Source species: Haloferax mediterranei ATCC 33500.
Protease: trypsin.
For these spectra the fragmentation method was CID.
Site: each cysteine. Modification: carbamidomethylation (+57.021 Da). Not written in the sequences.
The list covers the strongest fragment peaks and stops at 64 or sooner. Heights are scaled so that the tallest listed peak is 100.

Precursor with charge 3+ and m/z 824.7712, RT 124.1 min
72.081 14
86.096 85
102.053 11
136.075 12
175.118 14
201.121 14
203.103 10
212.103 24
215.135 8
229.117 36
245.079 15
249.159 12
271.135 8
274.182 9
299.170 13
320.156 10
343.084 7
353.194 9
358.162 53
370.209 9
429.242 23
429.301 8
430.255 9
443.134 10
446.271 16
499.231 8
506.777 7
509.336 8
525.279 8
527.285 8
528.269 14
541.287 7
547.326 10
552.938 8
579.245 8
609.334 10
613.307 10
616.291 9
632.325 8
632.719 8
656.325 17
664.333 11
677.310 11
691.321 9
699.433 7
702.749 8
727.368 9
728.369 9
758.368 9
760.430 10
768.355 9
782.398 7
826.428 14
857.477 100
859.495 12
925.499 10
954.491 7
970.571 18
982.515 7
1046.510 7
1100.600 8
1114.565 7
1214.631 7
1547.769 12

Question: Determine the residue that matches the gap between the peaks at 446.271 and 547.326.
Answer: They sit 101.055 apart, and that matches threonine (T) (residue mass 101.048).

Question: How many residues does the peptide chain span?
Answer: Residue count: 23.

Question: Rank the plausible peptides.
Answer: DLEVAQAVVGYIDELPNVTATVR, 0.99

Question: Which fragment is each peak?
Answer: immonium V = 72.081, immonium L/I = 86.096, immonium Y = 136.075, y1 = 175.118, a2 = 201.121, PN internal = 212.103, b2 = 229.117, y2 = 274.182, VAQ internal = 299.170, b3 = 358.162, VAQA internal = 370.209, y8++ = 429.242, y4 = 446.271, b5 = 528.269, y5 = 547.326, b6 = 656.325, b7 = 727.368, y7 = 760.430, b8 = 826.428, y8 = 857.477, b9 = 925.499, y9 = 970.571, b10 = 982.515, y11 = 1214.631

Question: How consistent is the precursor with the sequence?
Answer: The error is +0.4 ppm relative to the theoretical m/z of 824.7709.

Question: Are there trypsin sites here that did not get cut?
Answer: Zero missed sites.

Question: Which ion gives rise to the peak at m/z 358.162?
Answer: Peak m/z 358.162 -> b3: the first 3 residues (DLE), charge 1+.